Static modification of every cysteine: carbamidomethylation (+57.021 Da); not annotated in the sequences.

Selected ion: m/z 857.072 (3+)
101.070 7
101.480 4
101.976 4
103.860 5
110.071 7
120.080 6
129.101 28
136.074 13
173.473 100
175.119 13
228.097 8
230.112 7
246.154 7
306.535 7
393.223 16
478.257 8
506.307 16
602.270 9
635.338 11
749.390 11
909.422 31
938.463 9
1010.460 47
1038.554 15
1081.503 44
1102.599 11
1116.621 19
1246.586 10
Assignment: IKEMIDTGTEQNQATCNELFAR [90%]
Mods: only the fixed ones | Molecular formula: C106H173N31O39S2 | Monoisotopic mass: 2568.1948 Da | Cleavages seen: 10 of 21 | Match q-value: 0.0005 | Protein's organism: Labeo rohita | Order taken from the database: I1-Q11, N12-Q13
Fragment annotation: [(101.070, "immonium Q"), (120.080, "immonium F"), (175.119, "y1"), (246.154, "y2"), (393.223, "y3"), (506.307, "y4"), (635.338, "y5"), (749.390, "y6"), (909.422, "y7"), (1010.460, "y8"), (1081.503, "y9"), (1246.586, "b11")]

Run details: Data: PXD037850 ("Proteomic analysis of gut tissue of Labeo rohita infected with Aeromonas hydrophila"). The sample was sourced from Labeo rohita. Recorded for this sample: material: intestine tissue; treatment: vehicle (PBS injection); time: 48 hours post infection. Proteins were subjected to digestion with trypsin. For these measurements the instrument was Orbitrap Fusion and fragmentation was done by HCD.